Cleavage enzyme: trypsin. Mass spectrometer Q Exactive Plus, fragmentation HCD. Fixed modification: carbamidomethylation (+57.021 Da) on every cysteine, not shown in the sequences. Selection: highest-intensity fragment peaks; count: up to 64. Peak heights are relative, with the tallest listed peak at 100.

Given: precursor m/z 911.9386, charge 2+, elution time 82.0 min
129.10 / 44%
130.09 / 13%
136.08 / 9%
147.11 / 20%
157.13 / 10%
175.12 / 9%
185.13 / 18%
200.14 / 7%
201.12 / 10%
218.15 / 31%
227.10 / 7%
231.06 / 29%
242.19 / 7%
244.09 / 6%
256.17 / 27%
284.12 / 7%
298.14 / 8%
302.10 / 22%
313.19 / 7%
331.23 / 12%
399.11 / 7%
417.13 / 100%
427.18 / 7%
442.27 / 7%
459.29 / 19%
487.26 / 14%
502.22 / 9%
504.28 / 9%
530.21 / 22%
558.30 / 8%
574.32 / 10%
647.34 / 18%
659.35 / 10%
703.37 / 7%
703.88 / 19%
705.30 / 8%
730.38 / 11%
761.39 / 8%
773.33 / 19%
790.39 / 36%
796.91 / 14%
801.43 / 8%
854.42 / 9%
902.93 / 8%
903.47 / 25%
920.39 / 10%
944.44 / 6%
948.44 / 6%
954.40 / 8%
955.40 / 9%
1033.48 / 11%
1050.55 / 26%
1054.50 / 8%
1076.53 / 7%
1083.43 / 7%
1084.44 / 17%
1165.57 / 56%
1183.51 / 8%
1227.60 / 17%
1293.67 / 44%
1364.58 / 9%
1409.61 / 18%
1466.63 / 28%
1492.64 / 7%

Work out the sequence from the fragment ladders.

Precursor record: m/z 911.9386 | charge 2+ | neutral mass 1821.863 Da.

The y series is read from the C-terminus and starts from water plus a proton (19.018):
y1 147.11: +128.09 = K
y2 218.15: +71.04 = A
y3 331.23: +113.08 = L/I
y4 459.29: +128.06 = Q
y5 574.32: +115.03 = D
y6 703.37: +129.05 = E
y7 790.39: +87.02 = S
y9 1050.55: +260.16 = a gap (could be F + L/I, in either order)
y10 1165.57: +115.02 = D
y11 1293.67: +128.10 = K
Intact peptide (MH+) less the final y ion: 529.20 = a gap, left open

From the N-terminus, the b series, with one proton (1.007) as its origin:
b2 231.06: +230.05 = possibly D + D
b3 302.10: +71.04 = A
b4 417.13: +115.03 = D
b5 530.21: +113.08 = L/I
b7 773.33: +243.12 = a gap (could be D + K, or G + W, or R + S, in either order)
b8 920.39: +147.06 = F
b9 1033.48: +113.09 = L/I
b 1364.58: +331.10 = a gap, left open
b 1492.64: +128.06 = Q
What is left from the last b ion to MH+ less water: 312.22 = possibly R + R

The steps fix <gap 230.05>ADLKDFLSEDQLAK, where a mass stands for residues that they leave open. L is written for L/I.

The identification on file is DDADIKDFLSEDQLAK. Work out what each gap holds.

230.05 = DD (calculated 230.054)
Calculated mass 1821.863 Da; observed 1821.863 Da.

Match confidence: 0.99
Matched peaks: b_4 417.13; y_10 1165.57; y_1-H2O 129.10; y_11 1293.67; y_7 790.39; y_2 218.15; b_2 231.06; y_9 1050.55; b_3 302.10; b_5 530.21; y_1 147.11; y_12²⁺ 703.88; y_4 459.29; b_7 773.33; internal LA 185.13; y_11²⁺ 647.34; y_14²⁺ 796.91; y_1-NH3 130.09; y_3 331.23; b_9 1033.48; y_5 574.32; y_2-NH3 201.12; internal LA-CO 157.13; b_8 920.39; y_15²⁺ 854.42; a_5 502.22; b_12 1364.58; internal IKDF 504.28; precursor-H2O²⁺ 902.93; y_13²⁺ 761.39; y_2-H2O 200.14; internal IK 242.19; b_13 1492.64; y_4-NH3 442.27; internal QLA 313.19; y_6 703.37; b_4-H2O 399.11; internal DQ 244.09